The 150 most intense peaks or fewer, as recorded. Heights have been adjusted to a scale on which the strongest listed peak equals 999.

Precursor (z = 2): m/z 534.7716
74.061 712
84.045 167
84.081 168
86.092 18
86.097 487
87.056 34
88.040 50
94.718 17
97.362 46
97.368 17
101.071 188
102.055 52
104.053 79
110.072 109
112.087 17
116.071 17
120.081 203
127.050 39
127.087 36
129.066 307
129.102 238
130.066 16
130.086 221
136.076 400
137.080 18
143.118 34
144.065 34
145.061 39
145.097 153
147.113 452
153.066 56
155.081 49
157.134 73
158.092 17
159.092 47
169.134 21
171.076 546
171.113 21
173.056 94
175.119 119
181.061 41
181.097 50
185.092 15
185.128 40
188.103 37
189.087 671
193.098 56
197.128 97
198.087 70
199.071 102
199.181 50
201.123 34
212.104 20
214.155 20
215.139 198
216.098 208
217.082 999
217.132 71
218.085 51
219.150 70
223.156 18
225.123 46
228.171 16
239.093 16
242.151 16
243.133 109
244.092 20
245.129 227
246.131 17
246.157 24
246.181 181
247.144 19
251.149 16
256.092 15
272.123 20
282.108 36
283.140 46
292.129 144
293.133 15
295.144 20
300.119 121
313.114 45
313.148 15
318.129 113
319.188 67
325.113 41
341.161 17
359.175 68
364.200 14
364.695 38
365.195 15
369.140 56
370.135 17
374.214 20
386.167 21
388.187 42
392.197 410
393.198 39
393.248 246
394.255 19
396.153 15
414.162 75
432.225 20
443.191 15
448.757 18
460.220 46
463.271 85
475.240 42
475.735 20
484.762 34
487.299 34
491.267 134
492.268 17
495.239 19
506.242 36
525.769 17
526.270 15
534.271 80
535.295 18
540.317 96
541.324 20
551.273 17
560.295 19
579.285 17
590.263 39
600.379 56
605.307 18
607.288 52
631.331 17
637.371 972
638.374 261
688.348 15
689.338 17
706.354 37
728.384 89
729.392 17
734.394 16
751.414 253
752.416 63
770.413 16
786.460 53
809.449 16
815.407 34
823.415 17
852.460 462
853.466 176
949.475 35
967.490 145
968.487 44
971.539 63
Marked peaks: 74.061 a1 | 84.081 imm. K-NH3 | 87.056 imm. N | 88.040 imm. D | 120.081 imm. F | 129.102 y1-H2O | 130.086 y1-NH3 | 147.113 y1 | 188.103 TN-CO internal | 189.087 a2 | 198.087 TN-H2O internal | 199.071 b2-H2O | 212.104 NP internal | 216.098 TN internal | 217.082 b2 | 217.132 PF-CO internal | 218.085 b2 13C | 219.150 FV-CO internal | 228.171 y2-H2O | 245.129 PF internal | 246.131 PF internal 13C | 246.181 y2 | 247.144 FV internal | 295.144 FF internal | 300.119 b3-H2O | 313.148 TNP internal | 318.129 b3 | 319.188 y5 2+ | 392.197 PFF internal | 393.198 PFF internal 13C | 393.248 y3 | 394.255 y3 13C | 414.162 b4-H2O | 460.220 TNPF internal | 475.240 y8-H2O 2+ | 475.735 y8-NH3 2+ | 491.267 PFFV internal | 492.268 PFFV internal 13C | 506.242 NPFF internal | 525.769 precursor-H2O 2+ | 526.270 precursor-H2O 2+ 13C | 540.317 y4 | 541.324 y4 13C | 637.371 y5 | 638.374 y5 13C | 734.394 y6-NH3 | 751.414 y6 | 752.416 y6 13C | 852.460 y7 | 853.466 y7 13C | 949.475 y8-H2O | 967.490 y8 | 968.487 y8 13C
Candidate sequences:
* TDTNPFFVK (very high)
Modifications: none
Matched intensity: 60%
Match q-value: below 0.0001
Neutral mass: 1067.529 Da
Order not fixed by the main ion series: none

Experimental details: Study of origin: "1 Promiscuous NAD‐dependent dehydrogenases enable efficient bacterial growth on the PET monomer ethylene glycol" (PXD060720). Derived from Paracoccus denitrificans SD1. Recorded for this sample: material: cells. The protease here was trypsin. Instrument: Orbitrap Exploris 480; fragmentation: HCD.